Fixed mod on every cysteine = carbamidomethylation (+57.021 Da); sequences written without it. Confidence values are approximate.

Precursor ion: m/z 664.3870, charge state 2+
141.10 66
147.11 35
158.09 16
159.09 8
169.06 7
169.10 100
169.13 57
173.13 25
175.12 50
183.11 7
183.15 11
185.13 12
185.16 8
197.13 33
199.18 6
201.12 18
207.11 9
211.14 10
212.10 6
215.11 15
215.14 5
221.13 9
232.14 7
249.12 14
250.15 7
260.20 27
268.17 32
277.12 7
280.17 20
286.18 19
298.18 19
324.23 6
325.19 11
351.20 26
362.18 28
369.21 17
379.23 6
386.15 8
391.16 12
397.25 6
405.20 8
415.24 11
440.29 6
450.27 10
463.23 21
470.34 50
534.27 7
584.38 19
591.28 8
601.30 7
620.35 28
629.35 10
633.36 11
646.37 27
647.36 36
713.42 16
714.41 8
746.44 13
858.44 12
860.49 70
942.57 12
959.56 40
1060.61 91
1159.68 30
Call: APVTVFENPILK
Probability: 0.99
Modified residues: none
Chemical formula: C63H102N14O17
Theoretical neutral mass: 1326.7547 Da
Error: +3.5 ppm
Share of listed intensity explained: 70%
Protein match: Chitin-binding type-2 domain-containing protein (A0A8R2GAW5)
Position in protein: 1294-1305
Neutral mass: 1326.759 Da
Labelled peaks:
169.10 → b2
1060.61 → y9
860.49 → y7
141.10 → a2
169.13 → internal PV-CO
470.34 → y4
959.56 → y8
147.11 → y1
197.13 → internal PV
268.17 → b3
1159.68 → y10
620.35 → y11-NH3++
260.20 → y2
351.20 → b4-H2O
173.13 → internal VT-CO
280.17 → internal PVT-H2O
298.18 → internal PVT
584.38 → y5
201.12 → internal VT
369.21 → b4
713.42 → y6
249.12 → internal FE-CO
858.44 → b8
391.16 → internal FEN
183.15 → internal PI-CO
325.19 → internal NPI
450.27 → b5-H2O
211.14 → internal PI
250.15 → b3-H2O
277.12 → internal FE
183.11 → internal VT-H2O
324.23 → internal PIL
212.10 → internal NP

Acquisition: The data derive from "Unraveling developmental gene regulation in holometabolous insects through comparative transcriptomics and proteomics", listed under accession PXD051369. The sample analysed here came from Bombyx mori. Recorded for this sample: material: whole animal; time: pupa, day 3 post-pupation; stage: pupa. The protein sample was treated with trypsin for digestion. Measured on Orbitrap Exploris 480 (HCD).